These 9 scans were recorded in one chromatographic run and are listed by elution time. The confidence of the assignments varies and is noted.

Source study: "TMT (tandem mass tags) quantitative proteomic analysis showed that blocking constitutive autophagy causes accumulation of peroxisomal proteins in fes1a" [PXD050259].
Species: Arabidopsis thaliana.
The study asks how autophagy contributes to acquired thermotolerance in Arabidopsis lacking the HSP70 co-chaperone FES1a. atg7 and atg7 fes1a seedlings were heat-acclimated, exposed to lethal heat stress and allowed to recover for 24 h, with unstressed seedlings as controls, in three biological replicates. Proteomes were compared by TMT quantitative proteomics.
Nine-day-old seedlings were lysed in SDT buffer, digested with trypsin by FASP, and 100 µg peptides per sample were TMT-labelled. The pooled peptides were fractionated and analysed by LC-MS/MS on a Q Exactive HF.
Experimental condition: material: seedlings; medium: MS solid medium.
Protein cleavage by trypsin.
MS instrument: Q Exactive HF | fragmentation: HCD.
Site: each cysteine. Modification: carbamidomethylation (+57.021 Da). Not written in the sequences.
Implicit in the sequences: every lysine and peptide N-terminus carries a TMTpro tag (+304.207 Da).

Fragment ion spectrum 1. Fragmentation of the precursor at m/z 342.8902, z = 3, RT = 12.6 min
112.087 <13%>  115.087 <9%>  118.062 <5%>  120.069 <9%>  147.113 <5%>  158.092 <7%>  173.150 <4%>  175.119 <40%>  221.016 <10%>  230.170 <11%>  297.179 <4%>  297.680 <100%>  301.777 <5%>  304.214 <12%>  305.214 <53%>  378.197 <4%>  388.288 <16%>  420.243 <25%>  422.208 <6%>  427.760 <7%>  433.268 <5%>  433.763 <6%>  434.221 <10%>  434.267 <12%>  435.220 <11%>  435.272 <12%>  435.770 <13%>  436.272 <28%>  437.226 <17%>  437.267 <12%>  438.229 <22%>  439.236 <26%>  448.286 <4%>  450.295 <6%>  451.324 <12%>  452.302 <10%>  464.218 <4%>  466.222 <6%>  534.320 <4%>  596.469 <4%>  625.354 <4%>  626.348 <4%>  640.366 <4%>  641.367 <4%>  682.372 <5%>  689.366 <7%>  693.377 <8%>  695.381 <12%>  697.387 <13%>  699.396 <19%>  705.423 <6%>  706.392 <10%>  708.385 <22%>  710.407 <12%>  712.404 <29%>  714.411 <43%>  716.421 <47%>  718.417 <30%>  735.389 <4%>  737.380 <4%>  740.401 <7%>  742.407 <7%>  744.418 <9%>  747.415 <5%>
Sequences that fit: no peptide assigned

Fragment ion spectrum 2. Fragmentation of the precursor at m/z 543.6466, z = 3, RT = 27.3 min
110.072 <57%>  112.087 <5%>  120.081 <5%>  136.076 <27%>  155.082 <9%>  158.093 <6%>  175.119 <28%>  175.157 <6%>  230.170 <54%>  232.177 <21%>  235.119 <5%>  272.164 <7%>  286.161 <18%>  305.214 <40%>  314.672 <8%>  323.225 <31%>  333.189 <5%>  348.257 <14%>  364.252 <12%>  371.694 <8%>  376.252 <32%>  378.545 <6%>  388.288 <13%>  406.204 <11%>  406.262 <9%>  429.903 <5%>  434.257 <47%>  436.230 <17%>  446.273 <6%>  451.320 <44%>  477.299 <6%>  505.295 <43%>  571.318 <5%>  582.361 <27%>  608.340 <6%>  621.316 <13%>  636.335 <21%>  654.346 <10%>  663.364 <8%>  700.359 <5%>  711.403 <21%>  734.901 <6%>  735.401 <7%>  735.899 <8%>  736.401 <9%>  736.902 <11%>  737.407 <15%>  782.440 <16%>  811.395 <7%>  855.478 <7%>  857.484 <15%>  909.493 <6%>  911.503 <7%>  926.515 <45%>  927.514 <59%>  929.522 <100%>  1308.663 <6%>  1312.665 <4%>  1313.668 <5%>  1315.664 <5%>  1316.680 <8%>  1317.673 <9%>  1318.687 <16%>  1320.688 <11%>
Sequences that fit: unassigned

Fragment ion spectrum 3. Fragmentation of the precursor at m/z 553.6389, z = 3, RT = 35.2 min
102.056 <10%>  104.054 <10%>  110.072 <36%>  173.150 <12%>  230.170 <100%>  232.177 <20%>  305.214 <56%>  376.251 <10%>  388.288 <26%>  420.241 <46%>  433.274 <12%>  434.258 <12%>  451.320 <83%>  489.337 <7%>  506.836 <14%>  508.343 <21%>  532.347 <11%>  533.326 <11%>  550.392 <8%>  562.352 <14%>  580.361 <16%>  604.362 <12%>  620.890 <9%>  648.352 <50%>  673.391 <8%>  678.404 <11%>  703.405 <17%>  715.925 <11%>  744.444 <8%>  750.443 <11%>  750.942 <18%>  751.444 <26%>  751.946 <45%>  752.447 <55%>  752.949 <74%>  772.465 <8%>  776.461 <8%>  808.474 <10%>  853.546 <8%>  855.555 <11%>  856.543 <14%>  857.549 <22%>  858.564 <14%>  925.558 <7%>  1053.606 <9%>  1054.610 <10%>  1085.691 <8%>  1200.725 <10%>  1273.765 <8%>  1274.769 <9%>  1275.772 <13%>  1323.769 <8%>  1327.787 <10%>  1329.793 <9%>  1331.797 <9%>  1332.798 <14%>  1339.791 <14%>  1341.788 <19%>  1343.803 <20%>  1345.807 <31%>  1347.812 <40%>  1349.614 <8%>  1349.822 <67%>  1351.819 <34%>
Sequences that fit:
  GAVNGMSTEGK	about even, 45%
  QNRGFEDGK	less likely, 5%
Another sequence also explains some of the peaks.
Identified fragments (best match):
102.056  immonium E
104.054  immonium M
305.214  cleaved tag
433.274  b2
451.320  y1
508.343  y2
532.347  b3
703.405  b5

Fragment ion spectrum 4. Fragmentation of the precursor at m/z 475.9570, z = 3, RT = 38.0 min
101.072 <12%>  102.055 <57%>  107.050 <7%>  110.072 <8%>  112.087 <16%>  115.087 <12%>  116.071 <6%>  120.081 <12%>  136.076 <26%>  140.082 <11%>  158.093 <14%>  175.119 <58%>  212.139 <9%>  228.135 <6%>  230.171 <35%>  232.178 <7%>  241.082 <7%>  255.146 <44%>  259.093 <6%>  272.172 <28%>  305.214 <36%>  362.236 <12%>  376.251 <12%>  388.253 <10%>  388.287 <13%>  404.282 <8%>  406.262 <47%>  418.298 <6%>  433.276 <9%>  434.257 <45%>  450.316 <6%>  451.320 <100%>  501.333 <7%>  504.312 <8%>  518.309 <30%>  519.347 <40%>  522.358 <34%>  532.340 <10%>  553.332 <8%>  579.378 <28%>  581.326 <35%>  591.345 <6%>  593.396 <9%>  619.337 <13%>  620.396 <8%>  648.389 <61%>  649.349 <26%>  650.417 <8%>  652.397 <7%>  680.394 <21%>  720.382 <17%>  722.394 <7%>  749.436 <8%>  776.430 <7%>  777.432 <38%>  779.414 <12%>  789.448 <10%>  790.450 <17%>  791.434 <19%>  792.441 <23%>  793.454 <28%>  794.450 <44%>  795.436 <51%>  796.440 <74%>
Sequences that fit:
  TQDALAAK	highly likely, 90%
Calculated mass: 1424.8484 Da
Bond coverage: 6 of 7
Identified fragments:
101.072  immonium Q
305.214  cleaved tag
406.262  b1
451.320  y1
522.358  y2
593.396  y3
649.349  b3
720.382  b4
Another precursor seems to contribute: TLEEAGAK/3 at m/z 476.28, with b2 519.347, y3 579.378, b3 648.389, y4 650.417, b4 777.432

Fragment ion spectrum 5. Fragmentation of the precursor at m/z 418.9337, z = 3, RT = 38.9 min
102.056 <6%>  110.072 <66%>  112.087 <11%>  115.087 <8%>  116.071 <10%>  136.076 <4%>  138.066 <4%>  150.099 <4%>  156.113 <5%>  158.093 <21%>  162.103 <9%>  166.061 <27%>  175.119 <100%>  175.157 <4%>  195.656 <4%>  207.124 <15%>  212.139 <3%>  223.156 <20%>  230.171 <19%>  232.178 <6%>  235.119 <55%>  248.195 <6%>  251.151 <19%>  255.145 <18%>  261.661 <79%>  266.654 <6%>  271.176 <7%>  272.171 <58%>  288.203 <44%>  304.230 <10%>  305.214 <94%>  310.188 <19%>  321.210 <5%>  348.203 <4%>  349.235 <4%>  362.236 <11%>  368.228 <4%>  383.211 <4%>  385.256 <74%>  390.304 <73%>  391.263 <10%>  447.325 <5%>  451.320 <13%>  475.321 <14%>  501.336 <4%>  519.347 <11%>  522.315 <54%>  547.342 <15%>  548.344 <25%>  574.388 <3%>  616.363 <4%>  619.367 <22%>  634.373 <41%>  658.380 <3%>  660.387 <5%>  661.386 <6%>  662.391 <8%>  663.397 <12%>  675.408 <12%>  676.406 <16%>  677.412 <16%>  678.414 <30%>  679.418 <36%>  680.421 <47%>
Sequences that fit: no confident match

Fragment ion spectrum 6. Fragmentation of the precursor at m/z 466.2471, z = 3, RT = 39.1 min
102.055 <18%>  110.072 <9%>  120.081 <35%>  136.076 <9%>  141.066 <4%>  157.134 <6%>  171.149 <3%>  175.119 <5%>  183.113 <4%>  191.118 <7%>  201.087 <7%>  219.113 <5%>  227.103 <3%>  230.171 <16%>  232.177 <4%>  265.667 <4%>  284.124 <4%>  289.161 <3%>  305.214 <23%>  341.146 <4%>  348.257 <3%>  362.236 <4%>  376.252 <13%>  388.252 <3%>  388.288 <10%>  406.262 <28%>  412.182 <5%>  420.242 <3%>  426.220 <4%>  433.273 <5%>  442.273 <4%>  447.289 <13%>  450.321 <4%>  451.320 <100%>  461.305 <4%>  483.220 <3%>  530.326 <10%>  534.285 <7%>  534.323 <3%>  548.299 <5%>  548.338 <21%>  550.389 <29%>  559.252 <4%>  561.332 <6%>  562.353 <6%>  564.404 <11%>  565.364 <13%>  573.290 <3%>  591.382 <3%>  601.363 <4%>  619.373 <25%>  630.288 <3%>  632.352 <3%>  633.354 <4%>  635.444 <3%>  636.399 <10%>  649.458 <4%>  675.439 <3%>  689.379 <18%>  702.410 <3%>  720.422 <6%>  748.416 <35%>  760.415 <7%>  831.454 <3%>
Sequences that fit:
  QDYIFHGGR	more likely than not, 65%
Identified fragments:
110.072  immonium H
120.081  immonium F
136.076  immonium Y
175.119  y1
289.161  y3
305.214  cleaved tag
426.220  y4
433.273  b1
548.299  b2
573.290  y5
Another precursor seems to contribute: TPEGAALK/3 at m/z 465.62, with y1 451.320, y2 564.404, y3 635.444, b4 689.379, b5 760.415, b6 831.454

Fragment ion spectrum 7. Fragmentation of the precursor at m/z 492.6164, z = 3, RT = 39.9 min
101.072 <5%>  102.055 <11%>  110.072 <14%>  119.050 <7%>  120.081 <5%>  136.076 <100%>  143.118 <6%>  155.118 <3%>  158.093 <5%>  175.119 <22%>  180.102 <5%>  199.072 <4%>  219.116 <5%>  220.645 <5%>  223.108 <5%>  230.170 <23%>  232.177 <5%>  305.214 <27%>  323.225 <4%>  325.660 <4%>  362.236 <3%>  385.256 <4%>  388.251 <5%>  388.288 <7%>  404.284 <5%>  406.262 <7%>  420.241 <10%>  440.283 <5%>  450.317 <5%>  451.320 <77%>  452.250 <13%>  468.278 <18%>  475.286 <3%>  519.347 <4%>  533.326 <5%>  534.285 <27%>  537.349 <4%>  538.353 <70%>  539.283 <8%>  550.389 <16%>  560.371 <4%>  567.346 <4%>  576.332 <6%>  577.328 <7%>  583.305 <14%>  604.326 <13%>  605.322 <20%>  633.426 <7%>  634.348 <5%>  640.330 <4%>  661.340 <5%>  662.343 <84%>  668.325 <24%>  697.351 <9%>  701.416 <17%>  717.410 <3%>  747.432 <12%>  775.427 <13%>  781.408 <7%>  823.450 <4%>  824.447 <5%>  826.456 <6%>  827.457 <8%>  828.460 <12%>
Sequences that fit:
  DGGAGIYSK	almost certain, 98%
Calculated mass: 1474.8277 Da
Bond coverage: 7 of 8
Identified fragments:
136.076  immonium Y
305.214  cleaved tag
420.241  b1
451.320  y1
534.285  b3
538.353  y2
577.328  a4
605.322  b4
634.348  a5
662.343  b5
701.416  y3
747.432  a6
775.427  b6

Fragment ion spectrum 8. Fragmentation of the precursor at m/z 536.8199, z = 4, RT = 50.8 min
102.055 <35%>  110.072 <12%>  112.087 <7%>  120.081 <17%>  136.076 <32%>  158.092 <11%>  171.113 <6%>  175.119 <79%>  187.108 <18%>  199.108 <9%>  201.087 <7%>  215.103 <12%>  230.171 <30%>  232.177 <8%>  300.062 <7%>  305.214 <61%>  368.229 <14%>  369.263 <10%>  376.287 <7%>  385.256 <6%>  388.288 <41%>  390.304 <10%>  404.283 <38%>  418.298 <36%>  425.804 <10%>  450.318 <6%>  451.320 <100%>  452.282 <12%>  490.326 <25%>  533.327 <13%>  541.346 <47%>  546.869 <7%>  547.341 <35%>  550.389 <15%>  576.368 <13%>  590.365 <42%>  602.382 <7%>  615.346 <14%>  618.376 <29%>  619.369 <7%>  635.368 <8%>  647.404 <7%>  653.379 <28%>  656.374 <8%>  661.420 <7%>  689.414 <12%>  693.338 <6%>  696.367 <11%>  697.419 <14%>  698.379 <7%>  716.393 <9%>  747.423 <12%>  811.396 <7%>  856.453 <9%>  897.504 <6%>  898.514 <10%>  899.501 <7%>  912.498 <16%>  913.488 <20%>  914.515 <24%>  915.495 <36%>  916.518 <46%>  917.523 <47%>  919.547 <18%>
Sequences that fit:
  KIELNDDGTVK	more likely than not, 65%
Identified fragments:
102.055  immonium E
305.214  cleaved tag
369.263  b1++
425.804  b2++
451.320  y1
490.326  b3++
546.869  b4++
550.389  y2
747.423  b8++

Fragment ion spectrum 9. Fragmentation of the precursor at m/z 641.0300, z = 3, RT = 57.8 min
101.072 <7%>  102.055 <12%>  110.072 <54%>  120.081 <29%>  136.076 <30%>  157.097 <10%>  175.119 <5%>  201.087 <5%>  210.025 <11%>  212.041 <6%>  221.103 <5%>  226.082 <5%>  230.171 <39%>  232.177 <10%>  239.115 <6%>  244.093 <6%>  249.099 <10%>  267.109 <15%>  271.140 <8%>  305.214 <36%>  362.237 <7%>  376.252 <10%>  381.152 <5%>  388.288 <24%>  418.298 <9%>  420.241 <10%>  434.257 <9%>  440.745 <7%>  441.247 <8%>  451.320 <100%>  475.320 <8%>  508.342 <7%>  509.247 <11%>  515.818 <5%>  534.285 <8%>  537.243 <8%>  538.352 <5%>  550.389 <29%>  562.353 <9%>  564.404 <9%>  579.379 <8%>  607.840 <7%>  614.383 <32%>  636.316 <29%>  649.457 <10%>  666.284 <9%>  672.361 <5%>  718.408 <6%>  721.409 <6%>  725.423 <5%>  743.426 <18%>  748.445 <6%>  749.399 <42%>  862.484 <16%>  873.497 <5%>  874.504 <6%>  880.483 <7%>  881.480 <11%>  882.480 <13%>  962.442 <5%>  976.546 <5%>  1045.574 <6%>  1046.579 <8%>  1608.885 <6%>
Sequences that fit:
  IICGVEHEDLK	more likely than not, 65%
Identified fragments:
102.055  immonium E
110.072  immonium H
305.214  cleaved tag
418.298  b1
451.320  y1
564.404  y2
976.546  b6